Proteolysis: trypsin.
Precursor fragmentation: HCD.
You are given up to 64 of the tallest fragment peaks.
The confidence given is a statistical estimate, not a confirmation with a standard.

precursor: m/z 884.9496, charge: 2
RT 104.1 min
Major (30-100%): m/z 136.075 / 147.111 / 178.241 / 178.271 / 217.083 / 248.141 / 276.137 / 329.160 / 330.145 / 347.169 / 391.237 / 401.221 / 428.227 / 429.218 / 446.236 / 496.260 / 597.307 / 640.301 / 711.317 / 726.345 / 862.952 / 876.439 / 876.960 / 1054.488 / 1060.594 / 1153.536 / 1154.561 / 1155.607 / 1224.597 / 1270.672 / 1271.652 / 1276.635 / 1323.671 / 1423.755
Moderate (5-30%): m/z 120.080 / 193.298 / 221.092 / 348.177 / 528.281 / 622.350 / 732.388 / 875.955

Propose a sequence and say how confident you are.
QFAVVAVEQAETYWK (almost certain)

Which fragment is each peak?
imm. F: 120.080
imm. Y: 136.075
y1: 147.111
a2: 248.141
b2: 276.137
b3-H2O: 329.160
b3-NH3: 330.145
b3: 347.169
b4-H2O: 428.227
b4-NH3: 429.218
b4: 446.236
y3: 496.260
b5-NH3: 528.281
y4: 597.307
y5: 726.345
p-H2O++: 875.955
p-NH3++: 876.439
y8: 1054.488
y9: 1153.536
y10: 1224.597
y11: 1323.671

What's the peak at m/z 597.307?
Ion y4 is the peak at m/z 597.307: the last 4 residues (TYWK), charge 1+.

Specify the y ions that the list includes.
y1, y3, y4, y5, y8, y9, y10 and y11.

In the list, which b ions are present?
b2, b3 and b4.